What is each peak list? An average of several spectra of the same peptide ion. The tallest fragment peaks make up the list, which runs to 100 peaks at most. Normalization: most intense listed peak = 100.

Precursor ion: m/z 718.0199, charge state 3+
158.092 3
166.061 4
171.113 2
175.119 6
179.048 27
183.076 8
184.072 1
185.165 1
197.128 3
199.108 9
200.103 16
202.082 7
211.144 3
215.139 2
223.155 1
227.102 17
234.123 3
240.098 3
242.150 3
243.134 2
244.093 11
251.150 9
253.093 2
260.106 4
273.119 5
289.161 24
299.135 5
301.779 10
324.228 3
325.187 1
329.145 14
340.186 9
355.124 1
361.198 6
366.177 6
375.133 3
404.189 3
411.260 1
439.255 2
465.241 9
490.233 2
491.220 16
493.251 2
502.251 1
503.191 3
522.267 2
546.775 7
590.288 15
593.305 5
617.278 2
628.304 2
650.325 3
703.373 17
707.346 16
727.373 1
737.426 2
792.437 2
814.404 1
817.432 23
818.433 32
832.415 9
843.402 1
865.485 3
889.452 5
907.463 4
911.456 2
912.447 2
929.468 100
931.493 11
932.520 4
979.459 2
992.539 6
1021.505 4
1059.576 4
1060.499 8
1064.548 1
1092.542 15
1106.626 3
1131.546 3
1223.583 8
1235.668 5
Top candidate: IHDVGAGGLSNAMPELVSDGGR
Conf.: 99%
Modifications: none | Elemental formula: C89H146N28O32S | Calculated monoisotopic mass: 2151.0379 Da | Share of listed intensity explained: 60% | Backbone bonds with an ion: 18 of 21 | Source protein: Phosphoribosylformylglycinamidine synthase (purL, P15254) | Order taken from the database: I1-H2, L9-S10
Peak identities: y1-NH3 158.092, internal-GL 171.113, y1 175.119, internal-SN-H2O 184.072, internal-PE-CO 199.108, internal-SN 202.082, internal-EL-CO 215.139, a2 223.155, internal-PE 227.102, internal-EL 243.134, b2 251.150, internal-HD 253.093, internal-SNA 273.119, y3 289.161, internal-PEL 340.186, b3 366.177, y4 404.189, internal-PELV 439.255, b4 465.241, y5 491.220, b11-H2O^2+ 502.251, b5 522.267, b12^2+ 546.775, y6 590.288, b6 593.305, b7 650.325, y7 703.373, b8 707.346, y8-H2O 814.404, y8 832.415, b10-H2O 889.452, b10 907.463, y9-H2O 911.456, y9-NH3 912.447, y9 929.468, b11 1021.505, y10 1060.499, a12 1064.548, b12 1092.542, y11 1131.546, b13 1223.583

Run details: The sample was obtained from Escherichia coli. How were the ions fragmented? By HCD.